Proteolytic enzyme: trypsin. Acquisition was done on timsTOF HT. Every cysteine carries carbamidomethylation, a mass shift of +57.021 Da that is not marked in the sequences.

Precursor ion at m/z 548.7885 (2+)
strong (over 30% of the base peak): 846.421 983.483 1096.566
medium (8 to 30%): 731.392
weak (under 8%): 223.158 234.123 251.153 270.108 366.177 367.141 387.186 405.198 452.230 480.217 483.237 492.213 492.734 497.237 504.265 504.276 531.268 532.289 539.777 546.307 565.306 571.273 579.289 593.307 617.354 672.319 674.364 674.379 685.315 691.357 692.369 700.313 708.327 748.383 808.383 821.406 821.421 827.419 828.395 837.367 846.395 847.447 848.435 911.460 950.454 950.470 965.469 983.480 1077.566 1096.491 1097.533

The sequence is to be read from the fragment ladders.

The neutral mass of the precursor (m/z 548.7885, 2+) is 1095.562 Da.

y ions, from the C-terminus, starting at water plus a proton (19.018):
y 405.198: +386.180 = unidentified residues
y 504.265: +99.067 = V
y 617.354: +113.089 = L/I
y 674.364: +57.010 = G
y 731.392: +57.028 = G
y 846.421: +115.029 = D
y 983.480: +137.059 = H
From: last y ion; to: whole peptide (MH+); difference: 113.09 = L/I

b series, N-terminal residue first, counted from a proton (1.007):
b2 251.153: +250.146 = a gap that fits H + L/I (order open)
b3 366.177: +115.024 = D
b 480.217: +114.040 = maybe N, or G + G
b 593.307: +113.090 = L/I
b 692.369: +99.062 = V
b 821.421: +129.052 = E
b 950.454: +129.033 = E
End of the b ladder to MH+ - H2O: 128.11 = K

Calculated mass 1095.556 Da; matched peptide IHDGGLVEEK. The ladders do not distinguish L from I.

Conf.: firm
Peak labels:
mz,ion
223.158,a2
251.153,b2
366.177,b3
387.186,y3-H2O
405.198,y3
480.217,b5
483.237,y9-H2O^2
504.265,y4
539.777,p-H2O^2
565.306,a6
593.307,b6
617.354,y5
674.364,y6
692.369,b7
731.392,y7
821.421,b8
828.395,y8-H2O
846.421,y8
950.454,b9
965.469,y9-H2O
983.480,y9
1096.566,p